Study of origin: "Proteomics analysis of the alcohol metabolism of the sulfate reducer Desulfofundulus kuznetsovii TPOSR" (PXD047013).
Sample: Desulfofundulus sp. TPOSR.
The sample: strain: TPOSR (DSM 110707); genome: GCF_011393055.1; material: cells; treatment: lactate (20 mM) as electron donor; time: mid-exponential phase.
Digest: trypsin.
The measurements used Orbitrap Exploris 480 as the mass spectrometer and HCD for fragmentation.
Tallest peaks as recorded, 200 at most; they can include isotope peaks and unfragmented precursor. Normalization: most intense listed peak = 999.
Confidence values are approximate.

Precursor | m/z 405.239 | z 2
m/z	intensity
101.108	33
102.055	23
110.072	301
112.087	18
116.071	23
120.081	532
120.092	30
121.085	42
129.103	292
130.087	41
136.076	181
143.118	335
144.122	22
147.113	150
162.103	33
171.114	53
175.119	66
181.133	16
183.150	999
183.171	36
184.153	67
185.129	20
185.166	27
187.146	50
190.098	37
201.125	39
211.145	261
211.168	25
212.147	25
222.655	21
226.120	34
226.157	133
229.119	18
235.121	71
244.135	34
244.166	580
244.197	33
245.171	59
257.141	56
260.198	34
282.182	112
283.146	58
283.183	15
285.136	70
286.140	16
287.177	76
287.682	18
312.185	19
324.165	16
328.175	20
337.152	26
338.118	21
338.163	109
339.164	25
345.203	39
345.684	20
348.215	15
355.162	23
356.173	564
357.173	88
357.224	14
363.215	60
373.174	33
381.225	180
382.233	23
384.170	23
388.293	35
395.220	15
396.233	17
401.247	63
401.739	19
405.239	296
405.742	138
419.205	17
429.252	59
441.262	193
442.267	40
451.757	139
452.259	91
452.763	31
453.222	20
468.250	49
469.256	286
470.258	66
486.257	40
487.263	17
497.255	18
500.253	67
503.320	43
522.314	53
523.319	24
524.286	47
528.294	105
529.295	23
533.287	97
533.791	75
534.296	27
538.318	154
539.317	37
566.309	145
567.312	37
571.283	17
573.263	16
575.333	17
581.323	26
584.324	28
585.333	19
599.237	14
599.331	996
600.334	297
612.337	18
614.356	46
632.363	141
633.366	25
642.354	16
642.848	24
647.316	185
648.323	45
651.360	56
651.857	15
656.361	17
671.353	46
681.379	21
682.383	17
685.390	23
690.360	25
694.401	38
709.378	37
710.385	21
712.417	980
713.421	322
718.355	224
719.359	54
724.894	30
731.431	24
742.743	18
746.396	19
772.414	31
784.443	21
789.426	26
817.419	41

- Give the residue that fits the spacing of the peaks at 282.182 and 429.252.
  The step is 147.070; phenylalanine (F) has residue mass 147.068 and matches it.

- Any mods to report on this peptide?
  None.

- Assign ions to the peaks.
  101.11 = immonium K | 110.07 = immonium H | 120.08 = immonium F | 121.09 = immonium F isotope | 129.10 = y1-H2O | 130.09 = y1-NH3 | 147.11 = y1 | 183.15 = a2 | 184.15 = a2 isotope | 185.13 = internal-LA | 211.15 = b2 | 212.15 = b2 isotope | 226.16 = y2-H2O | 235.12 = internal-HP | 244.17 = y2 | 245.17 = y2 isotope | 257.14 = internal-FH-CO | 282.18 = b3 | 283.18 = b3 isotope | 285.14 = internal-FH | 286.14 = internal-FH isotope | 356.17 = internal-AFH | 357.17 = internal-AFH isotope | 363.22 = y3-H2O | 381.23 = y3 | 382.23 = y3 isotope | 396.23 = parent-H2O²⁺ | 405.24 = parent²⁺ | 405.74 = parent²⁺ isotope | 429.25 = b4 | 469.26 = internal-LAFH | 470.26 = internal-LAFH isotope | 528.29 = y4 | 529.30 = y4 isotope | 538.32 = a5 | 539.32 = a5 isotope | 566.31 = b5 | 567.31 = b5 isotope | 599.33 = y5 | 600.33 = y5 isotope | 712.42 = y6 | 713.42 = y6 isotope

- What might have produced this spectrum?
  PLAFHPK
Confidence: 99%

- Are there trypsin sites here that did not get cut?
  No.